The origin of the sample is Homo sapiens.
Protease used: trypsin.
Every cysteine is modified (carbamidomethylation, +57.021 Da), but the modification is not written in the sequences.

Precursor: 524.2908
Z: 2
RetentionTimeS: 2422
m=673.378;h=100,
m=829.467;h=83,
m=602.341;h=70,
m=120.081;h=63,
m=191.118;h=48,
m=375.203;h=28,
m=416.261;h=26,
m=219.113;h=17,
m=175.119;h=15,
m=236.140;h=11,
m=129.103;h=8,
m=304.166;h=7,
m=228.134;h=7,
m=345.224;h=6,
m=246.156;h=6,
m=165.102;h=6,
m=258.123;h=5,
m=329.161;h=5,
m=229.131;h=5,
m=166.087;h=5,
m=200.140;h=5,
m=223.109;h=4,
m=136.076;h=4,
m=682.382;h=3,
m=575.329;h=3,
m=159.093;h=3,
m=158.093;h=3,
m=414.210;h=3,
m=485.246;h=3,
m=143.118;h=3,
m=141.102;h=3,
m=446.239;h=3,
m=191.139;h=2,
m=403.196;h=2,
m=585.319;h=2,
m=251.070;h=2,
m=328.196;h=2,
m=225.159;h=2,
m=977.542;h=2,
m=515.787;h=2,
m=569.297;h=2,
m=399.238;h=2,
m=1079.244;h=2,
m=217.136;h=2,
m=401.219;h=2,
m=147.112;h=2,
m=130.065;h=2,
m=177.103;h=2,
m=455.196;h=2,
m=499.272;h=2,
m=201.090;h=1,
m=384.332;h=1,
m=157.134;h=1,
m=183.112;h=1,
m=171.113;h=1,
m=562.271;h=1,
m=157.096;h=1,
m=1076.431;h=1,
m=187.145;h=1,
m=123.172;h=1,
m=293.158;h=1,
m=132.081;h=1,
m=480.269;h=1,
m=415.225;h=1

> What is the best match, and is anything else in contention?
AFK(+27.99)AWAVAR (confidence 0.90)

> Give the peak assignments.
imm(F) at 120.081; int. AV-CO at 143.118; y1-NH3 at 158.093; imm(W) at 159.093; int. AV at 171.113; y1 at 175.119; a2 at 191.118; int. K(+27.99)A-CO at 200.140; b2 at 219.113; int. K(+27.99)A at 228.134; y2-NH3 at 229.131; y2 at 246.156; int. AW at 258.123; y5-NH3^2 at 293.158; int. FK(+27.99) at 304.166; y3-NH3 at 328.196; int. AWA at 329.161; y3 at 345.224; b3 at 375.203; y4-NH3 at 399.238; y4 at 416.261; b4 at 446.239; y5-NH3 at 585.319; y5 at 602.341; y6 at 673.378; y7 at 829.467

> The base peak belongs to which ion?
m/z 673.378 = y6; the last 6 residues (AWAVAR), charge 1+.

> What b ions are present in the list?
b2, b3 and b4.

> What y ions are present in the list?
y1, y2, y3, y4, y5, y6 and y7.